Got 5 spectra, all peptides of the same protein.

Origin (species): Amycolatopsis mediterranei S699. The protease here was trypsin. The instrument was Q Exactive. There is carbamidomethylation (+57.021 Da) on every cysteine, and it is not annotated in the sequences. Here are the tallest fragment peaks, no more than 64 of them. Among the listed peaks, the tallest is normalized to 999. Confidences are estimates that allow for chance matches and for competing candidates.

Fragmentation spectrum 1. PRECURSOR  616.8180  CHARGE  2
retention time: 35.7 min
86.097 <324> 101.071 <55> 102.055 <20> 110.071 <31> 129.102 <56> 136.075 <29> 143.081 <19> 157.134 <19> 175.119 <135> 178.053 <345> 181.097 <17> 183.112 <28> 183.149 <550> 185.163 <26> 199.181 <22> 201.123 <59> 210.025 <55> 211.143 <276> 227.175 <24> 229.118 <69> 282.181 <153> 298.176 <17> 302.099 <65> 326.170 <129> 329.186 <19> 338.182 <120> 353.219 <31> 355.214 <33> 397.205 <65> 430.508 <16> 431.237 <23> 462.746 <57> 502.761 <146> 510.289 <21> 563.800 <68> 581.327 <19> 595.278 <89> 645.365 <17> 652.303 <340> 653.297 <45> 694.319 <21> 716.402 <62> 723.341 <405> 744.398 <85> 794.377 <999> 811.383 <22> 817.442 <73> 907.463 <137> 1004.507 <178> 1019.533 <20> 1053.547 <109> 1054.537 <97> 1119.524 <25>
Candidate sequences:
1. IDPIAAGGAEYR	99%
Labelled peaks:
  86.097 Imm-L/I
  102.055 Imm-E
  136.075 Imm-Y
  143.081 internal AA
  175.119 y1
  183.149 internal PI-CO
  201.123 a2
  211.143 internal PI
  229.118 b2
  282.181 internal PIA
  298.176 a3
  326.170 b3
  338.182 y2
  353.219 internal PIAA
  397.205 internal DPIA
  502.761 y10^2
  510.289 b5
  581.327 b6
  595.278 y5
  652.303 y6
  723.341 y7
  794.377 y8
  907.463 y9
  1004.507 y10

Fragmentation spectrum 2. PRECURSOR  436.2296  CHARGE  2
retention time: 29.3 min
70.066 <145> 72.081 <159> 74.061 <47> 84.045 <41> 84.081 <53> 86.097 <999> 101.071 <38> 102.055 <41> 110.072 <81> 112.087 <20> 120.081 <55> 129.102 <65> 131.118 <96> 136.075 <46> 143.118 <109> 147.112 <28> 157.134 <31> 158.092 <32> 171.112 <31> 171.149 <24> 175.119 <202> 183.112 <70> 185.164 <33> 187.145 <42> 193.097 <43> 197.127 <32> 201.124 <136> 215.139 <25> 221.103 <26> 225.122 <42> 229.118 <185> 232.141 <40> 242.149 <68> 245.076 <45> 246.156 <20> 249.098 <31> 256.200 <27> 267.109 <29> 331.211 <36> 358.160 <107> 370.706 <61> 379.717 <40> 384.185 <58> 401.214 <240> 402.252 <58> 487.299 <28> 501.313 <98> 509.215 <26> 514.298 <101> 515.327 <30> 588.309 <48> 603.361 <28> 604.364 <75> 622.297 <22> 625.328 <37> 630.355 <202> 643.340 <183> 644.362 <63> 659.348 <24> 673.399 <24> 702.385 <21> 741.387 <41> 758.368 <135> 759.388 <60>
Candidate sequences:
1. LDELPER	99%
Labelled peaks:
  70.066 Imm-P
  84.045 Imm-E-H2O
  86.097 Imm-L/I
  102.055 Imm-E
  112.087 Imm-R-NH3
  158.092 y1-NH3
  175.119 y1
  201.124 a2
  229.118 b2
  245.076 internal DE
  358.160 b3
  384.185 y3-NH3
  401.214 y3
  514.298 y4
  625.328 y5-H2O
  643.340 y5
  758.368 y6

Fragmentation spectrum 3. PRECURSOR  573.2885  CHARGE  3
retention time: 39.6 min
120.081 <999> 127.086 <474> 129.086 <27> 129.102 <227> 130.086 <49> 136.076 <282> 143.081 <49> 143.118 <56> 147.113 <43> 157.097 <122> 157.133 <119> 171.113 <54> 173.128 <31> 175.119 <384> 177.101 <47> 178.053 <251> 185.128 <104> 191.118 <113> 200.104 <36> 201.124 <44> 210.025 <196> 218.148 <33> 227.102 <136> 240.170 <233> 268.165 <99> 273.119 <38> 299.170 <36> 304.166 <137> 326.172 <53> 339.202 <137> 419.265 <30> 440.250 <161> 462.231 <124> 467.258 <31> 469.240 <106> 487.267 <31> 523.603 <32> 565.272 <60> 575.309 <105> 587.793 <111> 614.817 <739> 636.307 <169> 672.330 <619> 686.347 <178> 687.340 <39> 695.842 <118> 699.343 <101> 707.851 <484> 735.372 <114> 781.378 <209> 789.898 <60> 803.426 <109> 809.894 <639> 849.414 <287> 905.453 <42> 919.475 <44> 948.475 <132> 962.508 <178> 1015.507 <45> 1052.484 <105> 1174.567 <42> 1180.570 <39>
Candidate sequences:
1. VGFADGRPDEVLTADR	99%
Labelled peaks:
  120.081 Imm-F
  129.102 a2
  157.097 b2
  175.119 y1
  273.119 y2-NH3
  304.166 b3
  462.231 y4
  575.309 y5
  614.817 y11^2
  672.330 y12^2
  699.343 y13-NH3^2
  707.851 y13^2
  781.378 y14^2
  803.426 y7
  809.894 y15^2
  1015.507 y9
Likely interfering peptide: IAGGLVAGGFER, charge 2, m/z 573.82; its peaks: b2 185.128, b4 299.170, y5 565.272, y6 636.307, y10 962.508

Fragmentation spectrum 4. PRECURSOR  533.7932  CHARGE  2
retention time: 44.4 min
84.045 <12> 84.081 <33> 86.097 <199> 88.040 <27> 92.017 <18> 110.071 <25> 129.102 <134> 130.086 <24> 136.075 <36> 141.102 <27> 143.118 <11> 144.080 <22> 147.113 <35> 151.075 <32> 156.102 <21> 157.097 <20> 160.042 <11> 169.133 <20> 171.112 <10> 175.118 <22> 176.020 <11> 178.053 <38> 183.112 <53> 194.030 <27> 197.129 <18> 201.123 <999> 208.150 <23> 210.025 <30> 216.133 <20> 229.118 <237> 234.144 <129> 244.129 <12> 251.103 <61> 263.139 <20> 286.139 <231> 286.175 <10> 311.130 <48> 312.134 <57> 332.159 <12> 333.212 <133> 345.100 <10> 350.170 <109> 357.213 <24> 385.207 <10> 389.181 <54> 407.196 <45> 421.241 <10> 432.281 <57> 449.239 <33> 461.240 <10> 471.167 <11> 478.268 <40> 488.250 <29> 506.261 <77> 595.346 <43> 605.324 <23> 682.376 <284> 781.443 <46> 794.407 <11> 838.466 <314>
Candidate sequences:
1. DLGVSYVVSK	99%
Labelled peaks:
  84.081 Imm-K-NH3
  86.097 Imm-L/I
  88.040 a1
  129.102 y1-H2O
  130.086 y1-NH3
  136.075 Imm-Y
  143.118 internal LG-CO
  147.113 y1
  157.097 internal GV
  171.112 internal LG
  201.123 a2
  216.133 y2-H2O
  229.118 b2
  234.144 y2
  244.129 internal GVS
  251.103 internal SY
  263.139 internal YV
  286.139 b3
  286.175 internal VVS
  332.159 internal VSY-H2O
  333.212 y3
  350.170 internal VSY
  357.213 a4
  385.207 b4
  432.281 y4
  449.239 internal VSYV
  595.346 y5
  682.376 y6
  781.443 y7
  838.466 y8

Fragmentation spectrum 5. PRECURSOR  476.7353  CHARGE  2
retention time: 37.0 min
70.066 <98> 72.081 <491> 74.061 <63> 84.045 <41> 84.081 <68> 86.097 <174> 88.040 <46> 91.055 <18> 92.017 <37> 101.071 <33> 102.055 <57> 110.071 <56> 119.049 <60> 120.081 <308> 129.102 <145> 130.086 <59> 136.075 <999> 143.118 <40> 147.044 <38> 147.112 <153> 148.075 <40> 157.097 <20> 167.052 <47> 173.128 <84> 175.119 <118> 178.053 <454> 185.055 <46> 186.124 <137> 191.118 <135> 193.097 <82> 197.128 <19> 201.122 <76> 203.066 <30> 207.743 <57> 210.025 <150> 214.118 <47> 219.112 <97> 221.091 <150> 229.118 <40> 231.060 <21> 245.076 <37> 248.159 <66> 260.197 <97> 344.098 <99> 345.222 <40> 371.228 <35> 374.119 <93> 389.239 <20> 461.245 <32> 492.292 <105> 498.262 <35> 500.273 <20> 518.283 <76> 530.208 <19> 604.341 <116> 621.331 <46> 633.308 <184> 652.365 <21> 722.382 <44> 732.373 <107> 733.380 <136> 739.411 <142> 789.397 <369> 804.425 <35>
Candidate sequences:
1. YGVDEELK	99%
Labelled peaks:
  72.081 Imm-V
  84.045 Imm-E-H2O
  84.081 Imm-K-NH3
  86.097 Imm-L/I
  88.040 Imm-D
  102.055 Imm-E
  129.102 y1-H2O
  130.086 y1-NH3
  136.075 Imm-Y
  147.112 y1
  157.097 internal GV
  193.097 a2
  221.091 b2
  245.076 internal DE
  260.197 y2
  371.228 y3-H2O
  374.119 internal DEE
  389.239 y3
  500.273 y4-H2O
  518.283 y4
  633.308 y5
  732.373 y6
  789.397 y7

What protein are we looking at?
Mycothione reductase (RAM_10420, A0A9R0U7E3).

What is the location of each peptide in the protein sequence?
YGVDEELK (66-73), IDPIAAGGAEYR (88-99), VGFADGRPDEVLTADR (125-140), LDELPER (171-177), DLGVSYVVSK (370-379).

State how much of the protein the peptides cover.
53 of 464 amino acid residues (11%).